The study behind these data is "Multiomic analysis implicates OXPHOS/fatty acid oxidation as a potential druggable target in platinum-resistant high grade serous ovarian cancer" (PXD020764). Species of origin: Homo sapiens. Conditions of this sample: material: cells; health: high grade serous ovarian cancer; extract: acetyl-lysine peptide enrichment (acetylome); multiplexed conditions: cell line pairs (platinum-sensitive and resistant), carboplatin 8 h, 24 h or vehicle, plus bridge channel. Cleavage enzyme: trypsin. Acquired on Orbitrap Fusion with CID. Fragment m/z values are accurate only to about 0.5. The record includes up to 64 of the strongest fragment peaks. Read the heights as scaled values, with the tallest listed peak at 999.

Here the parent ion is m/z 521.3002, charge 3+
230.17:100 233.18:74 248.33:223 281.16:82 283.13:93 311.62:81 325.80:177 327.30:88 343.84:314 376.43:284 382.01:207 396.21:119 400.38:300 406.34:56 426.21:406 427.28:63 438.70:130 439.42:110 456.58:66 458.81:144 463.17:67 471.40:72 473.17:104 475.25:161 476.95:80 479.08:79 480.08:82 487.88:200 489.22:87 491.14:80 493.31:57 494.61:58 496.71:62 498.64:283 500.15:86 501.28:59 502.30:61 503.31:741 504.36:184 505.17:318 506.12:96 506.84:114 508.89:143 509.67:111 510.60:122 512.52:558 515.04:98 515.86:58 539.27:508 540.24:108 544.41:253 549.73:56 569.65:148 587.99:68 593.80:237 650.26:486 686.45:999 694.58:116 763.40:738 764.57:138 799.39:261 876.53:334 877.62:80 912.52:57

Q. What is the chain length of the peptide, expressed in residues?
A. It contains 10 residues.

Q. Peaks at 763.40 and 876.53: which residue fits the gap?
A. The residue mass of leucine or isoleucine (L/I) is 113.08, which matches the gap of 113.13.

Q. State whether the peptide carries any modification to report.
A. Yes. To report: a TMT 6/10/11-plex tag on the N-terminus and carbamidomethylation on C1.

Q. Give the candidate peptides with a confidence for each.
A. (tmt)-C(cam)IFLLFINHR [confident, 99%]

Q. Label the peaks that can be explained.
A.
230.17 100 none
233.18 74 none
248.33 223 none
281.16 82 none
283.13 93 none
311.62 81 none
325.80 177 none
327.30 88 none
343.84 314 y5(2+)
376.43 284 none
382.01 207 none
396.21 119 none
400.38 300 y6(2+)
406.34 56 none
426.21 406 y3
427.28 63 y3+i
438.70 130 b5(2+)
439.42 110 none
456.58 66 none
458.81 144 none
463.17 67 none
471.40 72 none
473.17 104 none
475.25 161 a2
476.95 80 none
479.08 79 none
480.08 82 none
487.88 200 none
489.22 87 none
491.14 80 none
493.31 57 none
494.61 58 none
496.71 62 none
498.64 283 none
500.15 86 none
501.28 59 none
502.30 61 none
503.31 741 b2
504.36 184 b2+i
505.17 318 none
506.12 96 none
506.84 114 none
508.89 143 none
509.67 111 none
510.60 122 none
512.52 558 b6(2+)
515.04 98 none
515.86 58 none
539.27 508 y4
540.24 108 y4+i
544.41 253 none
549.73 56 none
569.65 148 none
587.99 68 none
593.80 237 none
650.26 486 b3
686.45 999 y5
694.58 116 b9(2+)
763.40 738 b4
764.57 138 b4+i
799.39 261 y6
876.53 334 b5
877.62 80 b5+i
912.52 57 y7

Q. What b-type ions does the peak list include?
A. b2, b3, b4, b5, b6 and b9.

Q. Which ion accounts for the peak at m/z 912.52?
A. At m/z 912.52: y7, corresponding to the last 7 residues (LLFINHR), charge 1+.

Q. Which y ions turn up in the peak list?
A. y3, y4, y5, y6 and y7.

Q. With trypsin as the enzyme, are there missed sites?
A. No missed sites.